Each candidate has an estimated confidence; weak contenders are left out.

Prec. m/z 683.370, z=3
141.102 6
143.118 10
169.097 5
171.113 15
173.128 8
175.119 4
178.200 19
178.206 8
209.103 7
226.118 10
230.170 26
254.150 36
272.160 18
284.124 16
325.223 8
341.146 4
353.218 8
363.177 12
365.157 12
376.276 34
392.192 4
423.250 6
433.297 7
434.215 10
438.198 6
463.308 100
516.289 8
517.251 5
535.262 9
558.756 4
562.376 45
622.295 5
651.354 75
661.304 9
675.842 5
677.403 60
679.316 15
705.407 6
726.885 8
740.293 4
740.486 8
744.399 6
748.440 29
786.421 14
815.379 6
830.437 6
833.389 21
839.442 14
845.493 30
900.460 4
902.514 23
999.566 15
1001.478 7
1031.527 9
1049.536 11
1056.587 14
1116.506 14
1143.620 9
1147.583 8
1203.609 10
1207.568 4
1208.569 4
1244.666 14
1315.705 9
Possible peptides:
1) VATVPQHATSGPGPADVSK(+229.16) (prob. 99%)
Chemical formula: C86[13C]4H147N24[15N]O29; Theoretical neutral mass: 2047.0901 Da; Share of listed intensity explained: 70%; Protein match: Filamin-A (Flna, Q8BTM8); Residues: 2541-2559; Species: Mus musculus; Measured neutral mass: 2047.088 Da; Residues the ladder does not order: V1-A2, P5-Q6
Explained peaks:
mz,ion
141.102,internal-PA-CO
143.118,a2
169.097,internal-PA
171.113,b2
209.103,internal-HA
226.118,internal-PQ
230.170,tag ion
254.150,b3-H2O
272.160,b3
284.124,internal-PAD
341.146,internal-GPAD
353.218,b4-H2O
363.177,internal-PQH
376.276,y1
423.250,y6^2+
434.215,internal-PQHA
438.198,internal-PGPAD
463.308,y2
535.262,internal-PQHAT
562.376,y3
622.295,internal-PQHATS
677.403,y4
726.885,y13^2+
748.440,y5
786.421,b8-H2O
830.437,y15-H2O^2+
839.442,y15^2+
845.493,y6
902.514,y7
999.566,y8
1031.527,b11-H2O
1049.536,b11
1056.587,y9
1143.620,y10
1203.609,b13
1244.666,y11
1315.705,y12

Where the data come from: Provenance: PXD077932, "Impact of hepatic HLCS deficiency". Taxon: Mus musculus. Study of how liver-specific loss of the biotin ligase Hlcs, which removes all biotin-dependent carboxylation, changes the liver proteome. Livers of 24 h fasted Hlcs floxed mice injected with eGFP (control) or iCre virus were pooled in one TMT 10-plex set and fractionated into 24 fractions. Sample details: run type: fraction series; material: liver; genotype: Hlcs floxed; time: 24 h fasted; tmt mix: eGFP-injected control and iCre-injected Hlcs liver knockout; fraction: 24. Protease for the digest: trypsin. Recorded with HCD fragmentation (instrument: Orbitrap Fusion Lumos).